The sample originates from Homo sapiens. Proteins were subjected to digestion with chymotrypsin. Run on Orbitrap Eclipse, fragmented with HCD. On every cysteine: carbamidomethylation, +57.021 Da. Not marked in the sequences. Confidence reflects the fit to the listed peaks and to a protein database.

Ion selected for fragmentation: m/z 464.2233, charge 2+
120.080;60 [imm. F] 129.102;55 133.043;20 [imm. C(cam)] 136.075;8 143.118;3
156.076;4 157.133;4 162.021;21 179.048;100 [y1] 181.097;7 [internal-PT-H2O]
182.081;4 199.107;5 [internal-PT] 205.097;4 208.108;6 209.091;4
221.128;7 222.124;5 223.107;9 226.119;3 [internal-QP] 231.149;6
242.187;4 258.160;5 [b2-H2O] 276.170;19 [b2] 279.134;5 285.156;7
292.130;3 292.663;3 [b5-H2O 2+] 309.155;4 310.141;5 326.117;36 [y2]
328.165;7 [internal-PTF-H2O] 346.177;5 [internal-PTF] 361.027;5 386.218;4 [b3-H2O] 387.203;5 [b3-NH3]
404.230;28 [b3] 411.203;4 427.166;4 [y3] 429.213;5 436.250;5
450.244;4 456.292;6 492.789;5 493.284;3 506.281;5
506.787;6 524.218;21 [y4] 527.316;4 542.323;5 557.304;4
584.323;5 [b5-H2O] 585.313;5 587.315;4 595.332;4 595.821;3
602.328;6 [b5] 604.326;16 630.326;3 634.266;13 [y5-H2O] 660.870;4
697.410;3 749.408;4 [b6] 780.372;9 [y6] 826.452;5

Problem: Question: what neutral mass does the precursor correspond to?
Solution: That works out to 926.432 Da: (m/z − 1.00728) × 2.

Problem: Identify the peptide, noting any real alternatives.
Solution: FKQPTFC 99%

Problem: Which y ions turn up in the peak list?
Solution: y1, y2, y3, y4 and y6.

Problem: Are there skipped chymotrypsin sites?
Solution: 2 altogether: after F1 and F6.

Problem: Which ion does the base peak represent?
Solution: It is y1 at m/z 179.048: the last residue (C), charge 1+.